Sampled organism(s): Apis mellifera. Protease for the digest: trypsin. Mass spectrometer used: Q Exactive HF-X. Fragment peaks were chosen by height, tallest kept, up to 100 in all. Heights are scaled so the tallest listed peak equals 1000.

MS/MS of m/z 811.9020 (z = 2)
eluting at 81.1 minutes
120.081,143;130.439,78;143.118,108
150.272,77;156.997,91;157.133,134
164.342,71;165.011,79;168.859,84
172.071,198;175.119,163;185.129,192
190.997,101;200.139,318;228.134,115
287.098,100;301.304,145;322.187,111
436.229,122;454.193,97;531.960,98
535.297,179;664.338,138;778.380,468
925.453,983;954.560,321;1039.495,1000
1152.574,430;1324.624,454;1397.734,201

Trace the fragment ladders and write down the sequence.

Neutral mass 1621.789 Da (precursor m/z 811.9020, 2+).

y-ion series, C-terminus onward, starting at 19.018 (water plus a proton):
y1 175.119: +156.101 = R
y2 322.187: +147.068 = F
y3 436.229: +114.042 = N
y4 535.297: +99.068 = V
y5 664.338: +129.041 = E
y6 778.380: +114.042 = N
y7 925.453: +147.073 = F
y8 1039.495: +114.042 = N
y9 1152.574: +113.079 = L/I
y11 1324.624: +172.050 = possibly D + G
What remains between the final y ion and the whole peptide (MH+)? 298.17 = an open gap

That gives (298.17 Da)(172.050 Da)LNFNEVNFR; these steps do not settle the rest. Mass does not tell L from I, so L stands for either.

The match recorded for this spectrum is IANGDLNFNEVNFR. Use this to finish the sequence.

Gap 298.17 -> IAN (298.164)
Gap 172.050 -> GD (172.048)
Calculated mass 1621.785 Da; observed 1621.789 Da.

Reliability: confident
Fragment annotation: 120.081 (F immonium) | 157.133 (a2) | 172.071 (internal-NG) | 175.119 (y1) | 185.129 (b2) | 200.139 (internal-LN-CO) | 228.134 (internal-LN) | 287.098 (internal-NGD) | 322.187 (y2) | 436.229 (y3) | 454.193 (b5-NH3) | 535.297 (y4) | 664.338 (y5) | 778.380 (y6) | 925.453 (y7) | 1039.495 (y8) | 1152.574 (y9) | 1324.624 (y11)